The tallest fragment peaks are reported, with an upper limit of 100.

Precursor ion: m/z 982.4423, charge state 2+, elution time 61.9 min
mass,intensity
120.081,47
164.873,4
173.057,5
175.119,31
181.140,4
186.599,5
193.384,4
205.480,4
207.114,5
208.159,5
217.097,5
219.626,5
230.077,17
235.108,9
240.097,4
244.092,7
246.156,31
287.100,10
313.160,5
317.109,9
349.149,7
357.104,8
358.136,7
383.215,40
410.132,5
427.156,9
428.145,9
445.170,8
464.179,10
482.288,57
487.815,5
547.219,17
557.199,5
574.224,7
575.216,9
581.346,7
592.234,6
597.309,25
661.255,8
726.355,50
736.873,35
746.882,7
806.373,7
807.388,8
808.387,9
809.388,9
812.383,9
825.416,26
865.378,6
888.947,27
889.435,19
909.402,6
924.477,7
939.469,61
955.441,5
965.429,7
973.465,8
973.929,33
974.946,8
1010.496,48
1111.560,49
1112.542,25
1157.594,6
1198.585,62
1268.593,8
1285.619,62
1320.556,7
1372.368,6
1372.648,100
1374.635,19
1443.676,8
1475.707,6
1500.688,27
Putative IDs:
* FSNDGASSSTANVEDVHAR (almost certain, 99%)
Modifications: none
Elemental formula: C79H122N26O33
Monoisotopic mass: 1962.8668 Da
Matched intensity: 73%
Cleavages seen: 17 of 18
Protein: 17S U2 SnRNP complex component HTATSF1 (HTATSF1, O43719)
Residues: 77-95
Species: Homo sapiens
Precursor neutral mass: 1962.870 Da
Order not fixed by the main ion series: F1-S2
Fragment assignments:
175.119  y1 +R
246.156  y2 +A
383.215  y3 +H
482.288  y4 +V
597.309  y5 +D
726.355  y6 +E
825.416  y7 +V
939.469  y8 +N
1010.496  y9 +A
1111.560  y10 +T
1198.585  y11 +S
1285.619  y12 +S
1372.648  y13 +S
1443.676  y14 +A
1500.688  y15 +G
865.378  y17²⁺ +ND
235.108  b2 +FS
349.149  b3 +N
464.179  b4 +D
592.234  b6 +GA
808.387  y7-NH3
1268.593  y12-NH3
217.097  b2-H2O
574.224  b6-H2O
575.216  b6-NH3
661.255  b7-H2O
207.114  a2
973.929  prec-NH3²⁺
173.057  int(DG)
230.077  int(ND)
244.092  int(DGA)
287.100  int(NDG)
317.109  int(SND)
358.136  int(NDGA)
120.081  immonium F
809.388  y7-NH3 isotope

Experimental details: Species of origin: Homo sapiens. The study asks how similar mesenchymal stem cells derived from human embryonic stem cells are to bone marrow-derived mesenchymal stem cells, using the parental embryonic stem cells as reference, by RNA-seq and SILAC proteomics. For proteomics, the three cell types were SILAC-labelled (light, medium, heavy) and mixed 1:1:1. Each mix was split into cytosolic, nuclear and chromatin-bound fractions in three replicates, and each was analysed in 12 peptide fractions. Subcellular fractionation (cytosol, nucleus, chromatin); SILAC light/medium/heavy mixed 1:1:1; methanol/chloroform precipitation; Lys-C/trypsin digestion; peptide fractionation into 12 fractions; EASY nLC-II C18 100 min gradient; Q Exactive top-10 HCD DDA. The technique used to fragment the peptides was HCD.